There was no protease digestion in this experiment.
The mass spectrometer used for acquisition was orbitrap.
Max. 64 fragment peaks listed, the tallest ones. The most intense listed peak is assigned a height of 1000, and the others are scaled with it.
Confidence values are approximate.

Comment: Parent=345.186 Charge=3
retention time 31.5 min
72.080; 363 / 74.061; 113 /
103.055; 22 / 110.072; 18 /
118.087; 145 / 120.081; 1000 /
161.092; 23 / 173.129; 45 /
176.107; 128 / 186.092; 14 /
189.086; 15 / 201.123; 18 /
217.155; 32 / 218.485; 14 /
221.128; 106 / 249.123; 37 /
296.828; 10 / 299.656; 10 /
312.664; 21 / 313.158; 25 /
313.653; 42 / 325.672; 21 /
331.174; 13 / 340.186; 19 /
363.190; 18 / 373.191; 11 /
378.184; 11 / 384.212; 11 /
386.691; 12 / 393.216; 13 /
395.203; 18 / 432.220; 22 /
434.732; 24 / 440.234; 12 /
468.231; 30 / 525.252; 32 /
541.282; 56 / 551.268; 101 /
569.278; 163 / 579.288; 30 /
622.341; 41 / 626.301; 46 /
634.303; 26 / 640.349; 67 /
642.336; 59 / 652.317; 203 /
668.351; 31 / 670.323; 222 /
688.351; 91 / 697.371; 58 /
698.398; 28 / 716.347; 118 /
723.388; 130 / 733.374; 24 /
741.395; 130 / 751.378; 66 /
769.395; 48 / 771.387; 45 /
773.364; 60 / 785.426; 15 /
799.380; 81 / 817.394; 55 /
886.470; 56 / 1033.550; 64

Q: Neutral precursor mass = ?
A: 1032.536 Da, obtained as 3 × (m/z − 1.00728).

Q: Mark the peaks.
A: 72.080 -> imm(V), 74.061 -> imm(T), 110.072 -> imm(H), 118.087 -> y1, 120.081 -> imm(F), 161.092 -> internal TS-CO, 173.129 -> internal TV-CO, 189.086 -> internal TS, 201.123 -> internal TV, 217.155 -> y2, 221.128 -> a2, 249.123 -> b2, 331.174 -> internal SSR, 384.212 -> y7-H2O²⁺, 393.216 -> y7²⁺, 432.220 -> internal TSSR, 434.732 -> y8-H2O²⁺, 468.231 -> internal SSRH, 579.288 -> b5, 688.351 -> a6, 698.398 -> y6, 716.347 -> b6, 785.426 -> y7, 799.380 -> b7-H2O, 817.394 -> b7, 886.470 -> y8

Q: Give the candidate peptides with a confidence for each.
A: {"FTSSRHTVV": 0.99}